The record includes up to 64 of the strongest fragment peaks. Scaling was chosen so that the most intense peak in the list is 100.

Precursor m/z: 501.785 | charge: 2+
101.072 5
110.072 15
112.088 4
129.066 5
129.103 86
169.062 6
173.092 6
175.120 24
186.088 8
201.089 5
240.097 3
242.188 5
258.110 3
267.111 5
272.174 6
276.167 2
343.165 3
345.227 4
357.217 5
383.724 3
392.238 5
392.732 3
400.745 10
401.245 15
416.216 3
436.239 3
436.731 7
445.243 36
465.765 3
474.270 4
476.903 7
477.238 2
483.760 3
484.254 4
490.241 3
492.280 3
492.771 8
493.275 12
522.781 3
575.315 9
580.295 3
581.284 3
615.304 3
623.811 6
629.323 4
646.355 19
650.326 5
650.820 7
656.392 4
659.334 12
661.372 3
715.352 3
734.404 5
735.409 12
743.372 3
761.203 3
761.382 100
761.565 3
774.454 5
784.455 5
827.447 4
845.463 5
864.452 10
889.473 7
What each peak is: 175.120 is y1 +R, 345.227 is y3 +AV, 474.270 is y4 +E, 575.315 is y5 +T, 646.355 is y6 +A, 761.382 is y7 +D, 889.473 is y8 +K, 445.243 is y8(2+), 242.188 is b2 +IK, 357.217 is b3 +D, 629.323 is y6-NH3, 743.372 is y7-H2O, 436.239 is y8-H2O(2+), 436.731 is y8-NH3(2+), 493.275 is parent-NH3(2+), 173.092 is int AT, 201.089 is int EA, 416.216 is int KDAT, 112.088 is imm. R-NH3
Matches:
1. IKDATEAVR | very strong, 99%
Share of listed intensity explained: 45% | Protein match: 4-hydroxybutyrate coenzyme A transferase (DEACI_0208, A0A8S0WDV2) | Organism: Acididesulfobacillus acetoxydans | Precursor neutral mass: 1001.555 Da | Residues the ladder does not order: A7-V8

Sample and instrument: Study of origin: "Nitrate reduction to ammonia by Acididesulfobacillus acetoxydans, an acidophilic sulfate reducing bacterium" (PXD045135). The sample analysed here came from Acididesulfobacillus acetoxydans. Recorded for this sample: strain: DSM 29876; material: cells; medium: anoxic basal medium with glycerol and yeast extract; time: mid-exponential phase; treatment: sulfate as electron acceptor (20 mM sulfate). The sample was digested using trypsin. Acquired on Orbitrap Exploris 480 with HCD.